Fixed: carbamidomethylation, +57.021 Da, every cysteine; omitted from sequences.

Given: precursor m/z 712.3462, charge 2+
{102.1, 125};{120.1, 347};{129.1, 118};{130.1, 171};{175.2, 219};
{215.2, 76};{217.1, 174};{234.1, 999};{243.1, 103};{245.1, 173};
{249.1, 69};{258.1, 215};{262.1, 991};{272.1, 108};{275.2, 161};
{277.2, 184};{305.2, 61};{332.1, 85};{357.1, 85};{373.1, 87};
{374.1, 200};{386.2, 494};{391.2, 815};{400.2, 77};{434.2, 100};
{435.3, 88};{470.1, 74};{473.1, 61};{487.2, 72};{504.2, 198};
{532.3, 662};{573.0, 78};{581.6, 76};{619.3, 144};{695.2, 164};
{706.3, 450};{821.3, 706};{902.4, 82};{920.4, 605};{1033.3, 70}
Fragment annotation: y2 +KK (275.2), y4 +PC (532.3), y5 +S (619.3), y6 +S (706.3), y7 +D (821.3), y8 +V (920.4), y10++ +EL (581.6), b2 +NF (262.1), b3 +E (391.2), b4 +L (504.2), y1-H2O (129.1), y1-NH3 (130.1), y8-H2O (902.4), y10-H2O++ (573.0), b2-NH3 (245.1), b3-H2O (373.1), b3-NH3 (374.1), b4-NH3 (487.2), a2 (234.1), immonium F (120.1)
Best candidate: NFELVDSSPCKK 99%
Mass error: -2.4 ppm | Bonds covered: 8 of 11 | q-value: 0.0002 | Precursor neutral mass: 1422.678 Da

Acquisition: The protease here was trypsin. These spectra were measured on Orbitrap Fusion Lumos. Fragments were measured at unit resolution, so match them within 0.5 m/z.